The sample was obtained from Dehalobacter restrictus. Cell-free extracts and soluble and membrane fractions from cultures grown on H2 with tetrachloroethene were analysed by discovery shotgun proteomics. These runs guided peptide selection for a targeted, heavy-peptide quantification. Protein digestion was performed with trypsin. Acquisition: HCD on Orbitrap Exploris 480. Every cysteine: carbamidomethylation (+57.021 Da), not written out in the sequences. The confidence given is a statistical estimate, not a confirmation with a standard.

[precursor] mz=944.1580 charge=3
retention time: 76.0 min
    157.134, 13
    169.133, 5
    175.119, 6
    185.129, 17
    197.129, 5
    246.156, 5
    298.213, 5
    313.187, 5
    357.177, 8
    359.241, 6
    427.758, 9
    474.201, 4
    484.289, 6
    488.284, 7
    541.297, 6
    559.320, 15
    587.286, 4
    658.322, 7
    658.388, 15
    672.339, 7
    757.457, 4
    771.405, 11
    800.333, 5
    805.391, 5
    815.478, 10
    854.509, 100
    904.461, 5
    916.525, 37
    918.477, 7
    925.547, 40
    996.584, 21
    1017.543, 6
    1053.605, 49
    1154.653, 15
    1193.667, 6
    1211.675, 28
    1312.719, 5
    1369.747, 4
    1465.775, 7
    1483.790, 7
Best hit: ALLGADMVFVAAGMGGGTGTGAAPVVAEIAR
Match confidence: 0.99
Theoretical neutral mass: 2829.4517 Da; Mass error: +0.2 ppm; Cleavages seen: 23 of 30; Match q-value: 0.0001; From protein: Cell division protein FtsZ (ftsZ, A0A857DJR7); Residues: 92-122; Protein's organism: Dehalobacter restrictus; Residues the ladder does not order: A1-L2, G4-D6, A11-M14
Peak assignments: 157.134 [a2], 169.133 [PV-CO internal], 175.119 [y1], 185.129 [b2], 197.129 [PV internal], 246.156 [y2], 298.213 [b3], 357.177 [LGAD internal], 359.241 [y3], 427.758 [y8 2+], 488.284 [y4], 541.297 [b6], 559.320 [y5], 658.388 [y6], 672.339 [b7], 757.457 [y7], 771.405 [b8], 854.509 [y8], 918.477 [b9], 925.547 [y9], 996.584 [y10], 1017.543 [b10], 1053.605 [y11], 1154.653 [y12], 1193.667 [y13-H2O], 1211.675 [y13], 1312.719 [y14], 1369.747 [y15], 1465.775 [y17-H2O], 1483.790 [y17]